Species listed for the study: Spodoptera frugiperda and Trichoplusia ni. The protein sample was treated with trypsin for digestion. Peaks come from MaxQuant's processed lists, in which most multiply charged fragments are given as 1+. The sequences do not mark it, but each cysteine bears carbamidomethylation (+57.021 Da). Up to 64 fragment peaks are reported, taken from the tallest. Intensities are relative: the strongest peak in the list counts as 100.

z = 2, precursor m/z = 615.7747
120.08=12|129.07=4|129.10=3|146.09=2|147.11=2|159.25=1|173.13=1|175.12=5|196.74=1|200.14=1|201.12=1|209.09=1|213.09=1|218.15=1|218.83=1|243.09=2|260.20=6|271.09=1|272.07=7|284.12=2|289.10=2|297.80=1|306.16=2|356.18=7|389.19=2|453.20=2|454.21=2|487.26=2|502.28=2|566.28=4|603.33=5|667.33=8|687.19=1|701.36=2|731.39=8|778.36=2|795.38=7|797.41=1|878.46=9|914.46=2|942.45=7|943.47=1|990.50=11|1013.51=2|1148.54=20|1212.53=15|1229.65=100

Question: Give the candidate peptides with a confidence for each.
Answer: QCFQTIM(+15.99)MR (prob. 90%) or QCFQTIMM(+15.99)R (prob. 5%)
The site of the modification is ambiguous.

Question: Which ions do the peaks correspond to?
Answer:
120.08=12 imm(F)|129.07=4 unassigned|129.10=3 unassigned|146.09=2 unassigned|147.11=2 unassigned|159.25=1 unassigned|173.13=1 unassigned|175.12=5 y1|196.74=1 unassigned|200.14=1 unassigned|201.12=1 unassigned|209.09=1 unassigned|213.09=1 unassigned|218.15=1 unassigned|218.83=1 unassigned|243.09=2 unassigned|260.20=6 unassigned|271.09=1 b2-18|272.07=7 b2-17|284.12=2 unassigned|289.10=2 b2|297.80=1 unassigned|306.16=2 y2|356.18=7 unassigned|389.19=2 y6-18^2+|453.20=2 y3|454.21=2 unassigned|487.26=2 unassigned|502.28=2 y4-64|566.28=4 y4|603.33=5 y5-64|667.33=8 y5|687.19=1 unassigned|701.36=2 unassigned|731.39=8 y6-64|778.36=2 b6|795.38=7 y6|797.41=1 unassigned|878.46=9 y7-64|914.46=2 unassigned|942.45=7 y7|943.47=1 unassigned|990.50=11 unassigned|1013.51=2 unassigned|1148.54=20 unassigned|1212.53=15 unassigned|1229.65=100 unassigned

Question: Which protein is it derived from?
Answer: cGMP-dependent protein kinase (LOC118272099, A0A2H1W9X7, Spodoptera frugiperda), residues 587 to 595; number of other genes with the same peptide: 2.

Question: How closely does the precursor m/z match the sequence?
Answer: Against the calculated m/z of 615.7750, the error is -0.5 ppm.